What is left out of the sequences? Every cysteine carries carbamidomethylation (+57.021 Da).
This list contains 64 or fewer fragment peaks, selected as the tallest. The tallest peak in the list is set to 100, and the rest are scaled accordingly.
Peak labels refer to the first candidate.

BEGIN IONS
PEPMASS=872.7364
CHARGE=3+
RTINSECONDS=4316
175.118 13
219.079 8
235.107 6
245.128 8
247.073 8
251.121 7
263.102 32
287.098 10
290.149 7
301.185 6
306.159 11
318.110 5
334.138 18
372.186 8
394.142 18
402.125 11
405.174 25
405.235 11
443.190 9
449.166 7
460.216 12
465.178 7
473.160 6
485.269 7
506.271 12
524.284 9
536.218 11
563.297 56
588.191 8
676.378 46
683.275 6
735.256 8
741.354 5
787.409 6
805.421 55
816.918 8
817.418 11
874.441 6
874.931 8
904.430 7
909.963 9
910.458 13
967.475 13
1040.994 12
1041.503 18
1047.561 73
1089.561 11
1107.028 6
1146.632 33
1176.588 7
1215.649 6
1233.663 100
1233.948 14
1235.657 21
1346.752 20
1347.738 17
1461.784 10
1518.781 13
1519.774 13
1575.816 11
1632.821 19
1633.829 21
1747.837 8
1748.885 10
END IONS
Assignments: 175.118 y1, 306.159 y2, 405.235 y3, 506.271 y4, 563.297 y5, 676.378 y6, 805.421 y7, 1047.561 y8, 524.284 y8 2+, 1146.632 y9, 1233.663 y10, 1346.752 y11, 1461.784 y12, 1518.781 y13, 1575.816 y14, 1632.821 y15, 816.918 y15 2+, 1747.837 y16, 874.441 y16 2+, 909.963 y17 2+, 967.475 y18 2+, 1040.994 y19 2+, 290.149 b3, 405.174 b4, 536.218 b5, 683.275 b6, 245.128 y4-NH3 2+, 787.409 y7-H2O, 1215.649 y10-H2O, 219.079 int. DM-CO, 235.107 int. FD-CO, 247.073 int. DM, 263.102 int. FD, 287.098 int. DGGG, 334.138 int. AFD, 372.186 int. K(gg)E, 394.142 int. FDM, 449.166 int. FDAD, 465.178 int. AFDM, 485.269 int. K(gg)EL, 817.418 y15 2+ isotope, 910.458 y17 2+ isotope, 1041.503 y19 2+ isotope, 1519.774 y13 isotope, 1633.829 y15 isotope
Leading candidate: AAFDMFDADGGGDISVK(gg)ELGTVMR
P(correct): 99%
Modifications: a diglycine remnant of ubiquitin on K17 | Elemental formula: C111H174N30O39S2 | Measured neutral mass: 2615.187 Da | Stretches of unproven order: A1-F3

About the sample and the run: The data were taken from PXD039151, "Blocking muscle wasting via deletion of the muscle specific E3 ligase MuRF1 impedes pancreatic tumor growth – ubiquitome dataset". Derived from Mus musculus. The study asks whether the muscle-specific E3 ubiquitin ligase MuRF1 is required for muscle wasting caused by pancreatic cancer. Wild-type and MuRF1 knockout mice received orthotopic KPC pancreatic tumor cells or saline (sham), and tibialis anterior muscles were collected over tumor progression. This dataset covers the ubiquitinome, measured on pooled muscle samples per group. The sample: material: tibialis anterior muscle (pooled); extract: diGly (K-ε-GG) ubiquitin remnant peptide enrichment. Cleaved with trypsin. Mass spectrometer: Orbitrap Fusion Lumos. Fragmentation method: HCD.